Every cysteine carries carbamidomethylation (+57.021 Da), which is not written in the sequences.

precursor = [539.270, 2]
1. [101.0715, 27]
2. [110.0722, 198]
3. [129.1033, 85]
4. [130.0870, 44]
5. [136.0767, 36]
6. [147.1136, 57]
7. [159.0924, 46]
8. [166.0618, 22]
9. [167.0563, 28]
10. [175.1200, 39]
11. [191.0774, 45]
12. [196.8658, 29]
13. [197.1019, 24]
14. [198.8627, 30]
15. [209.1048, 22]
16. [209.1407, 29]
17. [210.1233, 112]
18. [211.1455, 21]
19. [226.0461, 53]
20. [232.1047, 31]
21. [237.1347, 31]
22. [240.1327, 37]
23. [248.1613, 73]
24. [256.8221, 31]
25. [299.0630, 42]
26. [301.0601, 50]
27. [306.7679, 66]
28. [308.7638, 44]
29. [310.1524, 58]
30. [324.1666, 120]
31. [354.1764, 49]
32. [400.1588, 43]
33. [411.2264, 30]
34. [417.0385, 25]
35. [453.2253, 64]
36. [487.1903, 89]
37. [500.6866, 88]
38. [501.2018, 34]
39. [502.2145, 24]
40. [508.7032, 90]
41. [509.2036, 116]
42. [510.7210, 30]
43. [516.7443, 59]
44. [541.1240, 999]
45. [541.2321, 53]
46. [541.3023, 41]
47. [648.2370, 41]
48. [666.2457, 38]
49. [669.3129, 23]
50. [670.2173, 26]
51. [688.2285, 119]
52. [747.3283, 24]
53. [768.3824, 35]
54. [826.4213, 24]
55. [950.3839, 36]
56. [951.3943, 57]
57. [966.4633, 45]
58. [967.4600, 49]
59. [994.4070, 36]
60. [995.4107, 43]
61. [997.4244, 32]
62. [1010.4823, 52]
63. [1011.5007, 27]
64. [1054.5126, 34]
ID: TAHVEYETK (fair, 70%)
What each peak is: Imm-H (110.0722); y1-H2O (129.1033); y1-NH3 (130.0870); Imm-Y (136.0767); y1 (147.1136); y2 (248.1613); b3 (310.1524); y7++ (453.2253); y5 (669.3129); y6 (768.3824)

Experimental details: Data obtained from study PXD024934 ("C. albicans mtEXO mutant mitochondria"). Biological source: Candida albicans. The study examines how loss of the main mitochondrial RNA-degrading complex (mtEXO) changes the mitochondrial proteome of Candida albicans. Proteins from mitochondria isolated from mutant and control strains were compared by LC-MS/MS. The sample: material: isolated mitochondria; extract: FASP trypsin digest. The proteins were cleaved with trypsin. Acquisition details: instrument LTQ Orbitrap Elite, fragmentation HCD.